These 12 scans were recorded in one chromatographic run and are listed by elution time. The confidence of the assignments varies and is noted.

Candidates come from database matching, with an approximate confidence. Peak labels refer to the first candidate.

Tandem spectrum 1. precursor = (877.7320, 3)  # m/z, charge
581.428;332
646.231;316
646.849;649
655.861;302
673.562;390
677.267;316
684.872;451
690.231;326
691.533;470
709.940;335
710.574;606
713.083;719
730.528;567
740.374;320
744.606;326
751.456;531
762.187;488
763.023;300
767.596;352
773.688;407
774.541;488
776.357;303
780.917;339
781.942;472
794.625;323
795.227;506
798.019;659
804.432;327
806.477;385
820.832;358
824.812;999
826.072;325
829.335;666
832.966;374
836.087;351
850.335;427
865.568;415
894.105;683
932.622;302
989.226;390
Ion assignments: none made
Proposed peptide: unidentified

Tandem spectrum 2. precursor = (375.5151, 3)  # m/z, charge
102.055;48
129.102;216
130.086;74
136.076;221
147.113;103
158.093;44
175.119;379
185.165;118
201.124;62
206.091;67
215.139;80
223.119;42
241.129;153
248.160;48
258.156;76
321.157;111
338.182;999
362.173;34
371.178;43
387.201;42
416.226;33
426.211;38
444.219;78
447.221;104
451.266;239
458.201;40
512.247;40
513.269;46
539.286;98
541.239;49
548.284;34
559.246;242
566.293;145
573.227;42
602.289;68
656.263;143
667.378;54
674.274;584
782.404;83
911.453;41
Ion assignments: none made
Proposed peptide: unknown

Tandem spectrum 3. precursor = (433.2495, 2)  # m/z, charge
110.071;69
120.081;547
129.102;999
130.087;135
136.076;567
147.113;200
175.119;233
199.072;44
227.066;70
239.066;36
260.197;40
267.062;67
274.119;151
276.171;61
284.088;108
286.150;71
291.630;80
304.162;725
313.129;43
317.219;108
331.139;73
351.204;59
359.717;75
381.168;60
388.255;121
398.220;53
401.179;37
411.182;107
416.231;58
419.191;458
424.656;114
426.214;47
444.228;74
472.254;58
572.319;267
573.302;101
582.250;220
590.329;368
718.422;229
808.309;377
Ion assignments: 175.119 (y1 +R) | 718.422 (y6) | 359.717 (y6^2) | 276.171 (b2 +FK) | 590.329 (b5 +SNI) | 351.204 (y6-NH3^2) | 572.319 (b5-H2O) | 573.302 (b5-NH3) | 120.081 (imm F)
Proposed peptide: FKSNITR
Match probability: 70%

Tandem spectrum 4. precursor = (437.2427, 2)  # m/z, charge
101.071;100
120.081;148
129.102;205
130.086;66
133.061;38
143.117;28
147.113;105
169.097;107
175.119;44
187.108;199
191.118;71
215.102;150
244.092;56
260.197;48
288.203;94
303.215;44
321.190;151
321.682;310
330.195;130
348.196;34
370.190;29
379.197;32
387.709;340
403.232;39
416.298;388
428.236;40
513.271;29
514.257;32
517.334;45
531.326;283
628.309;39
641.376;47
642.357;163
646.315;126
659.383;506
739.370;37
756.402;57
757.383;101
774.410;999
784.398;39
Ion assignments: 147.113 (y1 +K) | 303.215 (y2 +R) | 416.298 (y3 +L) | 531.326 (y4 +D) | 244.092 (b2 +DQ) | 129.102 (y1-H2O) | 130.086 (y1-NH3) | 428.236 (parent-H2O^2) | 101.071 (imm Q)
Proposed peptide: DQVDLRK
Match probability: 85%
Molecular formula: C36H64N12O13
Theoretical neutral mass: 872.4716 Da
Precursor error: -0.8 ppm
Matched intensity: 23%
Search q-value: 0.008

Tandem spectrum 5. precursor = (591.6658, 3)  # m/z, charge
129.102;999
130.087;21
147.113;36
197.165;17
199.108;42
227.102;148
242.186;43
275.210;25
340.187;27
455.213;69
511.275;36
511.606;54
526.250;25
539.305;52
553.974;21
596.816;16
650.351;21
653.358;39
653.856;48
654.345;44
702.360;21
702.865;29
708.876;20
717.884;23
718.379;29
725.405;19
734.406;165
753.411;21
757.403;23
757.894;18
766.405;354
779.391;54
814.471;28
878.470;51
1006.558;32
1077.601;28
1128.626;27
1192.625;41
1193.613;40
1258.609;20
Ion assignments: 147.113 (y1 +K) | 275.210 (y2 +K) | 650.351 (y5 +EM(ox)V) | 779.391 (y6 +E) | 878.470 (y7 +V) | 1006.558 (y8 +K) | 1077.601 (y9 +A) | 539.305 (y9^2) | 1192.625 (y10 +D) | 596.816 (y10^2) | 653.358 (y11^2 +I) | 717.884 (y12^2 +E) | 766.405 (y13^2 +P) | 511.275 (y13^3) | 553.974 (y14^3 +K) | 242.186 (b2 +IK) | 129.102 (y1-H2O) | 130.087 (y1-NH3) | 814.471 (y7-CH4SO) | 1128.626 (y10-CH4SO) | 708.876 (y12-H2O^2) | 734.406 (y13-CH4SO^2) | 757.403 (y13-H2O^2) | 757.894 (y13-NH3^2) | 340.187 (b6-NH3^2) | 455.213 (PEID internal) | 526.250 (PEIDA internal) | 654.345 (PEIDAK internal) | 511.606 (y13^3 13C) | 653.856 (y11^2 13C) | 718.379 (y12^2 13C)
Proposed peptide: IKPEIDAKVEEM(ox)VKK
Match probability: 99%
Molecular formula: C78H137N19O25S
Theoretical neutral mass: 1771.9754 Da
Precursor error: +0.1 ppm
Matched intensity: 87%
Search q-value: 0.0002

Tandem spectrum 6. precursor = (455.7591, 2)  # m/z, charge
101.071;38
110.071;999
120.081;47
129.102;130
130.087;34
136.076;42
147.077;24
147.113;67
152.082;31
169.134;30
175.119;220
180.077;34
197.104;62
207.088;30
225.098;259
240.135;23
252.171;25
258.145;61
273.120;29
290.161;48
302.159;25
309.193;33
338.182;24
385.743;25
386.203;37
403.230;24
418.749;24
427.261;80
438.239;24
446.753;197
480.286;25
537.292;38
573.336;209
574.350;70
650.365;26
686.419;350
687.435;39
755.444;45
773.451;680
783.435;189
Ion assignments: 175.119 (y1 +R) | 403.230 (y3 +LD) | 573.336 (y5 +GL) | 686.419 (y6 +I) | 773.451 (y7 +S) | 225.098 (b2 +HS) | 338.182 (b3 +I) | 273.120 (y2-NH3) | 386.203 (y3-NH3) | 755.444 (y7-H2O) | 207.088 (b2-H2O) | 197.104 (a2) | 446.753 (parent-H2O^2) | 240.135 (SIG-H2O internal) | 258.145 (SIG internal) | 110.071 (imm H)
Proposed peptide: HSIGLLDR
Match probability: 99%
Molecular formula: C39H67N13O12
Theoretical neutral mass: 909.5032 Da
Precursor error: +0.5 ppm
Matched intensity: 74%
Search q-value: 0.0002

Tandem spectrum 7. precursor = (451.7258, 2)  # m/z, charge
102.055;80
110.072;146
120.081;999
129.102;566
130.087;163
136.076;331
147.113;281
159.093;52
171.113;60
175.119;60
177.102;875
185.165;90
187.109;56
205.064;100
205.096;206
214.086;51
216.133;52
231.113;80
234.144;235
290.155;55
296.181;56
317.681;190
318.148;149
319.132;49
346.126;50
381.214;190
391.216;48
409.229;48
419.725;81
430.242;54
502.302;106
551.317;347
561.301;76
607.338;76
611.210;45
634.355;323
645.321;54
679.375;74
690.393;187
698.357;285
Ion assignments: none made
Proposed peptide: none found

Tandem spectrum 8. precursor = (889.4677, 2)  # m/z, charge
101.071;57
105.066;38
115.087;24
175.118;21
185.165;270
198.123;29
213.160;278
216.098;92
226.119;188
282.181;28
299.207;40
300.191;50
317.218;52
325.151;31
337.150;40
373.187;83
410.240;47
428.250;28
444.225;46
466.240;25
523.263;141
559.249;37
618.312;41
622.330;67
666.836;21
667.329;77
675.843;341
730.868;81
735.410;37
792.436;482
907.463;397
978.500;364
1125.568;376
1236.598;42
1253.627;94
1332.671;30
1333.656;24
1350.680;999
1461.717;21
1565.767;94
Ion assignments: none made
Proposed peptide: not identified

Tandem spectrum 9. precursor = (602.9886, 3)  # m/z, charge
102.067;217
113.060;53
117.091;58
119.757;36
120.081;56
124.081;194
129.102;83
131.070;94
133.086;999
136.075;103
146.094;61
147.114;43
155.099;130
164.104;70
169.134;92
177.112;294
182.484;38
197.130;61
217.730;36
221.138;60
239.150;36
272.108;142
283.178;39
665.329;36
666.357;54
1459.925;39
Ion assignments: none made
Proposed peptide: no reliable match

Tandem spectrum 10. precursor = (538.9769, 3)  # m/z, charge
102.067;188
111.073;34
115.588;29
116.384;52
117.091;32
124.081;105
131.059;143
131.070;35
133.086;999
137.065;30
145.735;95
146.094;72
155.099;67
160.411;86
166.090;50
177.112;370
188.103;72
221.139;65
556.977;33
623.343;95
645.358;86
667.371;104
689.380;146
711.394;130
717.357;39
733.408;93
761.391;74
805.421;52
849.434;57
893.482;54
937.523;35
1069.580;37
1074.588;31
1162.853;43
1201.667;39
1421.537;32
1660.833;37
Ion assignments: none made
Proposed peptide: unassigned

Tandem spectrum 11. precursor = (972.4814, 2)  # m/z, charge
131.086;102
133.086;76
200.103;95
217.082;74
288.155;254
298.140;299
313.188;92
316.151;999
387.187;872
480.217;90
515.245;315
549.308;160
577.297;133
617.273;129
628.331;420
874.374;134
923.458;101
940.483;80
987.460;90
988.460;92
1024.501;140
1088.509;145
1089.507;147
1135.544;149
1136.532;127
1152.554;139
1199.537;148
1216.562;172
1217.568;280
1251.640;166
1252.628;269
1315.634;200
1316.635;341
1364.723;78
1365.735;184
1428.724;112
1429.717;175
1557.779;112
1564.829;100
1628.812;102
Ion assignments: none made
Proposed peptide: unassigned

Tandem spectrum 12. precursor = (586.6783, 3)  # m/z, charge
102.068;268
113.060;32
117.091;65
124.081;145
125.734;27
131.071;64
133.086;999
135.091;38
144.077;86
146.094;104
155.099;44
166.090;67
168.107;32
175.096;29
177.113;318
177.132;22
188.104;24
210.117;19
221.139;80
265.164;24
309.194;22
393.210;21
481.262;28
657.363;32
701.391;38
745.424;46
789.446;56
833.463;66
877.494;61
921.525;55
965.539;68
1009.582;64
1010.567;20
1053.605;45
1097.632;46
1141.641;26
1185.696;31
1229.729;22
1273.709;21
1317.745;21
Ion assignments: none made
Proposed peptide: not identified

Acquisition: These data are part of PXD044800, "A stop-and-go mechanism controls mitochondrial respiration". The sample was sourced from Saccharomyces cerevisiae. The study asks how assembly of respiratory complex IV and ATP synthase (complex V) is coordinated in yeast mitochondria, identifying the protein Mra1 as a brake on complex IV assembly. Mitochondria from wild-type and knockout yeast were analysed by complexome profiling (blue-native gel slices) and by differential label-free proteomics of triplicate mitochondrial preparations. Sample conditions: material: mitochondria. Peptides were generated by digestion with trypsin. The instrument was Orbitrap Exploris 480.